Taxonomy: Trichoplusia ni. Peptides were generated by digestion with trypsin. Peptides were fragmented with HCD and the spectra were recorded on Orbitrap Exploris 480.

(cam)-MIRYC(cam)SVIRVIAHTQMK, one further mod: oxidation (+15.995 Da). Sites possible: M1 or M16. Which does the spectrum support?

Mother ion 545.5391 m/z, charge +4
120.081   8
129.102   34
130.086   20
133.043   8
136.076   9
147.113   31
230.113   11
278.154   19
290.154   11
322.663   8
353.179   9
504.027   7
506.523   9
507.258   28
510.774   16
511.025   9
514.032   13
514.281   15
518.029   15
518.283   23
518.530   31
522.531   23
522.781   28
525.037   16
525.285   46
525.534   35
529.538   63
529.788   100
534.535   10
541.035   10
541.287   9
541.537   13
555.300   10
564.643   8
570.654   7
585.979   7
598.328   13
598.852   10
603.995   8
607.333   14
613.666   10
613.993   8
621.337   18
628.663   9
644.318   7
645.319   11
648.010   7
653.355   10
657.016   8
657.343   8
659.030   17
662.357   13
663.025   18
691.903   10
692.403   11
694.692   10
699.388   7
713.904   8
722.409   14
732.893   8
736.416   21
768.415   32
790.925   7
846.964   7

M1 is the site: (cam)-M(ox)IRYC(cam)SVIRVIAHTQMK. Judged by y2 at 278.154, y4 at 507.258 and b12++ at 768.415, the fit is to M1 and not to M16.

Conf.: fairly high
Marked peaks: 129.10 y1-H2O; 130.09 y1-NH3; 133.04 imm(C(cam)); 136.08 imm(Y); 147.11 y1; 278.15 y2; 290.15 a2; 322.66 y5++; 507.26 y4; 529.54 precursor-CH4SO++++; 529.79 precursor-CH4SO++++ 13C; 541.04 precursor-H2O++++; 541.29 precursor-NH3++++; 541.54 precursor-NH3++++ 13C; 598.85 y10++; 621.34 y15+++; 644.32 y5; 659.03 y16+++; 691.90 y12++; 692.40 y12++ 13C; 732.89 b11++; 768.42 b12++